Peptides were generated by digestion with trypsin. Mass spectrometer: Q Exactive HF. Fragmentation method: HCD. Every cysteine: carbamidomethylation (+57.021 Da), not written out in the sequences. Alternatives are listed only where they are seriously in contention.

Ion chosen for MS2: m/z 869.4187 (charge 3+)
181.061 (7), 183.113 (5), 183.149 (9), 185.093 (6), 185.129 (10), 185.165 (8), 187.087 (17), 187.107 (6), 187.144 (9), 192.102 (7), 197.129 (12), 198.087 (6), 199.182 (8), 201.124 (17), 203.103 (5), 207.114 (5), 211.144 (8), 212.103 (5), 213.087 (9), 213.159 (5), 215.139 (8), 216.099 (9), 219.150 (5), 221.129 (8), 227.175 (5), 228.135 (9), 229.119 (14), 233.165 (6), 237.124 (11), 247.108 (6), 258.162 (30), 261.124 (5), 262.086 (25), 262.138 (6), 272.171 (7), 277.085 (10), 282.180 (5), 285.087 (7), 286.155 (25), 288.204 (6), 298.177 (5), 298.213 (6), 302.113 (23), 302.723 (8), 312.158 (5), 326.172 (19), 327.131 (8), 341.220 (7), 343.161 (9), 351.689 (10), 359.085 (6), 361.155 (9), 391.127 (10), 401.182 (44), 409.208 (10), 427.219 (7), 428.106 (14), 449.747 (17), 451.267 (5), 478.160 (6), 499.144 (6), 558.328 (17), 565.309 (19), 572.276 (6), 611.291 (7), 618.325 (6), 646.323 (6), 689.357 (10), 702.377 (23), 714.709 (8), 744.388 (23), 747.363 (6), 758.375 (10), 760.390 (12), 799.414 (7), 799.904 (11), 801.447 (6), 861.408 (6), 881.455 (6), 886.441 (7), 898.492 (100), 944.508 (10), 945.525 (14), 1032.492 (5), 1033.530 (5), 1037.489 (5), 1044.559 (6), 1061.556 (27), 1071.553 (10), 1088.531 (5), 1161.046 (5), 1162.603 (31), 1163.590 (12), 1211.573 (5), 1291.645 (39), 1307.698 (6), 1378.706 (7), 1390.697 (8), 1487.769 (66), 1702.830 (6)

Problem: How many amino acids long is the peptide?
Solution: The peptide has 21 residues.

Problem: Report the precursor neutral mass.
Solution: 2605.234 Da, calculated as (m/z − 1.00728) × 3.

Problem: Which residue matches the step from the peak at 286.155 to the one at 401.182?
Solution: They sit 115.027 apart, and that matches aspartate (D) (residue mass 115.027).

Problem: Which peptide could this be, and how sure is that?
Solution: VWDLNM[+15.9949]ESQPVETYPVHNYLR, very high

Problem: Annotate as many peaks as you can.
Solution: {"898.492": "y7", "1487.769": "y12", "401.182": "b3", "1291.645": "y10", "1162.603": "y9", "258.162": "a2", "1061.556": "y8", "286.155": "b2", "262.086": "internal NM[+15.9949]", "744.388": "y12(2+)", "302.113": "internal WD", "326.172": "internal PVE", "565.309": "y4", "449.747": "y7(2+)", "201.124": "internal DL-CO", "229.119": "internal DL", "197.129": "internal PV", "799.904": "y13-NH3(2+)", "351.689": "y5(2+)", "277.085": "internal M[+15.9949]E", "391.127": "internal NM[+15.9949]E", "216.099": "internal SQ", "228.135": "internal LN", "343.161": "internal DLN", "611.291": "internal PVHNY", "799.414": "y13-H2O(2+)", "427.219": "internal PVET", "288.204": "y2", "198.087": "internal SQ-H2O", "646.323": "y10(2+)", "478.160": "internal NM[+15.9949]ES", "1161.046": "y19(2+)", "451.267": "y3", "261.124": "internal YP"}